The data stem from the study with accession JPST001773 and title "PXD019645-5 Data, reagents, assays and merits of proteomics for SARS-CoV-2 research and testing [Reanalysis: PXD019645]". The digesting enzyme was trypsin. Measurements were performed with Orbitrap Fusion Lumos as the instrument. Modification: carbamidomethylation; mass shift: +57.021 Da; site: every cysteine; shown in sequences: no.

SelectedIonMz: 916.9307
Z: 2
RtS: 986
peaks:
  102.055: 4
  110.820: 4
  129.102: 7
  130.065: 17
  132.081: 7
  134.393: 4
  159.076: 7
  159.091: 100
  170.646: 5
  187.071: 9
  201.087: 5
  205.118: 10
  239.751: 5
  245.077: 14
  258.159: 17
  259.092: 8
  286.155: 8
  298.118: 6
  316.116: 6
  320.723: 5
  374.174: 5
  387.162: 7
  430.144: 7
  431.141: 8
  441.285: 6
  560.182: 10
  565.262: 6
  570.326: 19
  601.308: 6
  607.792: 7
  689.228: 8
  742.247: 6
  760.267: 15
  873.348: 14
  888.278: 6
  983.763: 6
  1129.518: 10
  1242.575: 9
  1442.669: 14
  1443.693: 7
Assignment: ADEDEAELKQLAEWVS (confident)
Molecular formula: C79H121N19O31 | Neutral mass: 1831.847 Da | Order not fixed by the main ion series: A1-D2, A6-E7, K9-Q10, A12-E13, V15-S16
Peak labels: 205.12 -> y2 +VS; 187.07 -> b2 +AD; 316.12 -> b3 +E; 431.14 -> b4 +D; 560.18 -> b5 +E; 760.27 -> b7 +AE; 873.35 -> b8 +L; 1129.52 -> b10 +KQ; 565.26 -> b10²⁺; 1242.58 -> b11 +L; 1442.67 -> b13 +AE; 742.25 -> b7-H2O; 159.08 -> a2; 201.09 -> internal-EA; 245.08 -> internal-DE; 258.16 -> internal-WV-CO; 286.16 -> internal-WV; 441.29 -> internal-KQLA; 102.06 -> imm E; 159.09 -> imm W